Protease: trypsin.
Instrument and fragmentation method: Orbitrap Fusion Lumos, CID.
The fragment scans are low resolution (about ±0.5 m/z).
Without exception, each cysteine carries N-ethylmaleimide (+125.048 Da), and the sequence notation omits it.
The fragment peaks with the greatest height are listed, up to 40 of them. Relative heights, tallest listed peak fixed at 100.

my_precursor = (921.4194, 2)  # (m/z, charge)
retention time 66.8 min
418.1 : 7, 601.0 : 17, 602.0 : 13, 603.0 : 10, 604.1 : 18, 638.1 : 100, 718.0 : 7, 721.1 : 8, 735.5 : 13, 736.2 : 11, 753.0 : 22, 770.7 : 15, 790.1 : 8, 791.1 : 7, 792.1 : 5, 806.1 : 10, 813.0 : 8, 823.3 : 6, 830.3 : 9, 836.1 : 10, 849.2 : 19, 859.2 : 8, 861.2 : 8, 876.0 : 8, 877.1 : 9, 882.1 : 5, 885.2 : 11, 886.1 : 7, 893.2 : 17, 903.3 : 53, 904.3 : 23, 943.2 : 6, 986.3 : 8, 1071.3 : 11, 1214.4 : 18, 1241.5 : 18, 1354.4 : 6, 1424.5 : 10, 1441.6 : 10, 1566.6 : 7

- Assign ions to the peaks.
  y4 418.1
y6 604.1
y7-NH3 718.0
y12(2+) 721.1
y7 735.5
y13(2+) 770.7
y8 849.2
y15(2+) 893.2
y9 986.3
y10 1214.4
b12 1424.5
y12 1441.6
b14 1566.6

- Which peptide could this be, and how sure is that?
  GIMVNICHNMADAAEK [0.99]

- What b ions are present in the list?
  b12 and b14.

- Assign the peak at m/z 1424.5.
  It is b12 at m/z 1424.5: the first 12 residues (GIMVNICHNMAD), charge 1+.

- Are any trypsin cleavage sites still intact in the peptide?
  It has none.

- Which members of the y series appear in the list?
  y4, y6, y7, y8, y9, y10, y12, y13 and y15.